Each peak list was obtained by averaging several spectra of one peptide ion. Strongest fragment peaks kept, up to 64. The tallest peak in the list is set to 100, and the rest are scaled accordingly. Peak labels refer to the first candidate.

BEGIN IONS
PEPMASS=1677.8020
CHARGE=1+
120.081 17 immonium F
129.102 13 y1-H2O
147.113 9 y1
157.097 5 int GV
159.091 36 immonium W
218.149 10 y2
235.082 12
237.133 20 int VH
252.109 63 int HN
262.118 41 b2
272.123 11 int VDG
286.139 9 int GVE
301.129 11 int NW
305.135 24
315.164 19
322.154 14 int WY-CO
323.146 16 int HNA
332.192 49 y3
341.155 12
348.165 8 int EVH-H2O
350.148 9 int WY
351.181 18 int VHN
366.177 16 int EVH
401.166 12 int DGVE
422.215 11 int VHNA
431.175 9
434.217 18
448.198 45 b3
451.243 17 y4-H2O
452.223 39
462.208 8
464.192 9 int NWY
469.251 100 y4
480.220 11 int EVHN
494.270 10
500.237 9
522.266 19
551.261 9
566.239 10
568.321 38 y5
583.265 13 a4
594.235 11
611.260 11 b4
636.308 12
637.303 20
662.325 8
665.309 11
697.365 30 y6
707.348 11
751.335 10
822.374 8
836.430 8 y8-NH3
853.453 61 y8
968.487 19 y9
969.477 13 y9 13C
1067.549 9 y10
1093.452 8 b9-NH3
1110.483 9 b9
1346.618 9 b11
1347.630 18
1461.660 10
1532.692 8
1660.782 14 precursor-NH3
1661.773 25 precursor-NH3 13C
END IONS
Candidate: FNWYVDGVEVHNAK 0.99
Modified residues: none; Chemical formula: C78H108N20O22; Monoisotopic mass: 1676.7947 Da; Residues whose order the peaks leave open: F1-N2, G7-V8

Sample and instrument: Precursor fragmentation: HCD.